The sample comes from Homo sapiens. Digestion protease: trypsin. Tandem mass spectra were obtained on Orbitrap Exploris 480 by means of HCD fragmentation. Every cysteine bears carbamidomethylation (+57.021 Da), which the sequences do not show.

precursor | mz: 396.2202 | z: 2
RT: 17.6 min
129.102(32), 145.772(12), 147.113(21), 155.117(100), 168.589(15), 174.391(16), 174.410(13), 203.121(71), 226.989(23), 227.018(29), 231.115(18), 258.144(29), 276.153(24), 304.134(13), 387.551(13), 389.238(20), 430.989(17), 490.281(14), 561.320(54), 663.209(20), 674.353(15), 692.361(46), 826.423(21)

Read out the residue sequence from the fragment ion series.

The precursor at m/z 396.2202, charge 2+, has a neutral mass of 790.426 Da.

From a start of water plus a proton (19.018), the y ions read from the C-terminal end:
y1 147.113: +128.095 = K
y2 276.153: +129.040 = E
y3 389.238: +113.085 = L/I
y4 490.281: +101.043 = T
y5 561.320: +71.039 = A
y6 692.361: +131.041 = M
Mass difference, last y ion to MH+: 99.07 = V

The matched peptide reads VMATIEK and has a calculated mass of 790.426 Da. The ladders do not distinguish L from I.

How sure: 99%
Peak assignments: 129.102 is y1-H2O, 147.113 is y1, 203.121 is a2, 231.115 is b2, 258.144 is y2-H2O, 276.153 is y2, 389.238 is y3, 490.281 is y4, 561.320 is y5, 674.353 is y6-H2O, 692.361 is y6